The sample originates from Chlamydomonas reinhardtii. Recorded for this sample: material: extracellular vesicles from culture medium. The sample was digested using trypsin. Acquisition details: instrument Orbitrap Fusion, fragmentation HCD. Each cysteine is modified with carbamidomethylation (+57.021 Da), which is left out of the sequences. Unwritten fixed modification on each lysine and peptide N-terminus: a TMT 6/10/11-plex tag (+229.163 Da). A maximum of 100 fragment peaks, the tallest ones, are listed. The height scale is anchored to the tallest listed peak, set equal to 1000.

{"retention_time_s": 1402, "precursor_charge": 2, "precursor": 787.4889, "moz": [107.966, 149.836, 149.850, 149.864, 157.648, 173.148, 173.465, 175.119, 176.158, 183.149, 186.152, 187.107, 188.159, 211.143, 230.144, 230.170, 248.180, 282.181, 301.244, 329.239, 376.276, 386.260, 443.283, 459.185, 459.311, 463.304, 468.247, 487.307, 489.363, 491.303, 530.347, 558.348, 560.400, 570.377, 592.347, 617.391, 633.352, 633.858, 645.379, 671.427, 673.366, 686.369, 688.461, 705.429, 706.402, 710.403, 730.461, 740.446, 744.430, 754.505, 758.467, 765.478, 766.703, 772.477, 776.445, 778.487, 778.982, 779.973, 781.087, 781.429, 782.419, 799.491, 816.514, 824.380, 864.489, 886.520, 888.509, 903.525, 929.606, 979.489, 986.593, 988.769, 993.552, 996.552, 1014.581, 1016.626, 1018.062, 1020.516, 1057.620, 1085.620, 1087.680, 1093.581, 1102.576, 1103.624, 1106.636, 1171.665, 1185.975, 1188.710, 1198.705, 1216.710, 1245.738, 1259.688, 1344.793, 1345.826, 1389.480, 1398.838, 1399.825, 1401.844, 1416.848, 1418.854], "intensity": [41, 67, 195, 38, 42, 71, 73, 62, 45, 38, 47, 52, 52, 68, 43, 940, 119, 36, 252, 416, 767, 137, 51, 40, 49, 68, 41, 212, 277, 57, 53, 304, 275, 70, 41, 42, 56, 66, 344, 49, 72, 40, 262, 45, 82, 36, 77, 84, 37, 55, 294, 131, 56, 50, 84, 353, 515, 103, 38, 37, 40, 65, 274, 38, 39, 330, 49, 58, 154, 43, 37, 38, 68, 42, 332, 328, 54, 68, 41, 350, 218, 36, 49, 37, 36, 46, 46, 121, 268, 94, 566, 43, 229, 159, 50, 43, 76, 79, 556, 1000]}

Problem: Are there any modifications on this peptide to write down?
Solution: The answer is no.

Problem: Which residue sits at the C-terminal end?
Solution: Residue: lysine (K).

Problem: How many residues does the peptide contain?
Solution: 11 amino acid residues.

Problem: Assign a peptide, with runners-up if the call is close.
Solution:
1. VGTASLQQALK (99%)

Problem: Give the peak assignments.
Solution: 230.17 = tag ion, 301.24 = a1, 329.24 = b1, 376.28 = y1, 386.26 = b2, 459.31 = a3, 487.31 = b3, 489.36 = y2, 558.35 = b4, 560.40 = y3, 645.38 = b5, 671.43 = y4-NH3, 688.46 = y4, 740.45 = b6-H2O, 758.47 = b6, 778.49 = precursor-H2O(2+), 778.98 = precursor-NH3(2+), 799.49 = y5-NH3, 816.51 = y5, 886.52 = b7, 929.61 = y6, 986.59 = a8, 996.55 = b8-H2O, 1014.58 = b8, 1016.63 = y7, 1057.62 = a9, 1085.62 = b9, 1087.68 = y8, 1188.71 = y9, 1198.71 = b10, 1245.74 = y10

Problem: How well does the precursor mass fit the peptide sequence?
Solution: Computed m/z 787.4875, giving +1.8 ppm error.

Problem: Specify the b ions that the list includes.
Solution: b1, b2, b3, b4, b5, b6, b7, b8, b9 and b10.